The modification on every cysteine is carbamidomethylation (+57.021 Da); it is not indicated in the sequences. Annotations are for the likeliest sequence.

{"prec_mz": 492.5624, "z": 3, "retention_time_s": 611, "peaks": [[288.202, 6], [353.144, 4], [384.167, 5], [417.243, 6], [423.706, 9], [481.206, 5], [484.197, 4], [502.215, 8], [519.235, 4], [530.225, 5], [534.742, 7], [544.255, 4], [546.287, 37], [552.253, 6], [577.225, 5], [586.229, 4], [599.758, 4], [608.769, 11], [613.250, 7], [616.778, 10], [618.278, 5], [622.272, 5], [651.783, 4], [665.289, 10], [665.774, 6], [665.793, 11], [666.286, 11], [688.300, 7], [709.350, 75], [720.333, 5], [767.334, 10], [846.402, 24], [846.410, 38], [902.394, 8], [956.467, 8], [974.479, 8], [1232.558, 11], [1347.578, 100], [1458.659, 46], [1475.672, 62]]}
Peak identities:
ion	m/z
y2	288.20
b6 2+	384.17
y3	417.24
y6 2+	423.71
b4-H2O	484.20
b4	502.22
b8 2+	530.23
y4	546.29
y8 2+	552.25
b9-NH3 2+	586.23
b5-NH3	613.25
y9 2+	616.78
y10-H2O 2+	665.29
y10-NH3 2+	665.77
y10-H2O 2+ isotope	665.79
y5	709.35
b6	767.33
y6	846.41
y7-H2O	956.47
y7	974.48
y9	1232.56
y10	1347.58
prec	1475.67
Possible sequences:
  KDEEQHYEELR: 99%
Modified residues: none | Chemical formula: C62H94N18O24 | Mass error: -2.3 ppm | Explained intensity: 74%

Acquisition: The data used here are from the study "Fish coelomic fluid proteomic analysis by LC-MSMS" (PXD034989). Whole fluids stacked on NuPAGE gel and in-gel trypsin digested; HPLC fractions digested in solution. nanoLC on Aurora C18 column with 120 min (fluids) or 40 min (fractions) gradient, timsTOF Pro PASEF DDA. Experimental condition: organism: Oncorhynchus mykiss. Digestion enzyme: trypsin. MS used: timsTOF Pro.